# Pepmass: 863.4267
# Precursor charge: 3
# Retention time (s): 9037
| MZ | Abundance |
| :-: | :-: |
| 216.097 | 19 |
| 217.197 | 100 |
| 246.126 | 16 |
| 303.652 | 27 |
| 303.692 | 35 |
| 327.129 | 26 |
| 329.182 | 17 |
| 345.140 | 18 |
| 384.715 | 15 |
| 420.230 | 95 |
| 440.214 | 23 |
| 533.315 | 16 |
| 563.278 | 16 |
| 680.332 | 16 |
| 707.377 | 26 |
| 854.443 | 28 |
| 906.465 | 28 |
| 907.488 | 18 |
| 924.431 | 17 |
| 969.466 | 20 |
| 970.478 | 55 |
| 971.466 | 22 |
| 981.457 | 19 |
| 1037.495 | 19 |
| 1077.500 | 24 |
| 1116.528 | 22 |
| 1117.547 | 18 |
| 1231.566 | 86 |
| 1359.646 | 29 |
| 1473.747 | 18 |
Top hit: GIESQLIEDMLKDFDFSSIC(+57.02)IK [fairly high, 90%]
Modifications: carbamidomethylation on C20
Elemental formula: C114H182N26O38S2
Share of listed intensity explained: 49%
Backbone bonds with an ion: 9 of 21
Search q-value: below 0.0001
Species: Streptococcus mutans
Order not shown by the fragments: G1-I7, E8-M10, D13-F14, C20-K22
Assigned peaks: y3 (420.230); y10 (1231.566); y11 (1359.646); y7 (854.443); y6 (707.377); int. ESQ-H2O (327.129); b10 (1116.528); y8 (969.466); int. SQ (216.097); int. ESQ (345.140); int. SQL (329.182); y15++ (924.431); y4 (533.315); y11++ (680.332)

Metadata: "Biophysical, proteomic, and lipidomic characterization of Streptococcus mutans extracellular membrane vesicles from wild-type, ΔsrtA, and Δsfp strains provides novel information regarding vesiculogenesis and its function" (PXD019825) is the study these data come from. The sample under study is from Streptococcus mutans serotype C. Conditions of this sample: material: cytoplasmic membrane; medium: Terleckyj defined medium; genotype: wild type. enzyme=trypsin. Acquisition instrument: Q Exactive HF.